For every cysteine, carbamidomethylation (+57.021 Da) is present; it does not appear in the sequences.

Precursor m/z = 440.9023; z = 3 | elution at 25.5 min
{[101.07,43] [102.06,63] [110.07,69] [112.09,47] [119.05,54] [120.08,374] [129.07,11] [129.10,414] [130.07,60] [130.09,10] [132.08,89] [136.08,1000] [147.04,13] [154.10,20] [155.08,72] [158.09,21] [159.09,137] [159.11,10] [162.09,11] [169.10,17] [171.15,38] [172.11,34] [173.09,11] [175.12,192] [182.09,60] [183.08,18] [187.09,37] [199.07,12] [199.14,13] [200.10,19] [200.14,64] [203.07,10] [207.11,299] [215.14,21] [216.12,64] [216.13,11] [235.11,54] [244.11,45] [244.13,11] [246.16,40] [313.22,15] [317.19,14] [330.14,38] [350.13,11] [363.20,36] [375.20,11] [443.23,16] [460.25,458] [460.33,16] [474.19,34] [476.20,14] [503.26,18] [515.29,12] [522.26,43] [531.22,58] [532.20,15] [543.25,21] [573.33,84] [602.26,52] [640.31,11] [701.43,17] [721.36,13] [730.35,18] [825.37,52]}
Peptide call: QAFSDAKIPSTR [very strong, 99%]
Error: +1.3 ppm | Order taken from the database: Q1-A2, F3-A6, S10-T11
Matched peaks: 101.07 -> a1 | 112.09 -> immonium R-NH3 | 120.08 -> immonium F | 158.09 -> y1-NH3 | 172.11 -> a2 | 175.12 -> y1 | 182.09 -> b2-H2O | 183.08 -> b2-NH3 | 200.10 -> b2 | 313.22 -> internal-AKI | 330.14 -> b3-NH3 | 350.13 -> internal-FSD | 363.20 -> y3 | 443.23 -> y4-NH3 | 460.25 -> y4 | 531.22 -> b5-H2O | 532.20 -> b5-NH3 | 573.33 -> y5 | 602.26 -> b6-H2O | 701.43 -> y6 | 730.35 -> b7-H2O

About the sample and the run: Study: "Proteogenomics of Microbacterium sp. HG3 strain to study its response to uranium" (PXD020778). organism=Microbacterium sp. Sample conditions: strain: HG3. Digest: trypsin. Acquisition instrument: Q Exactive HF.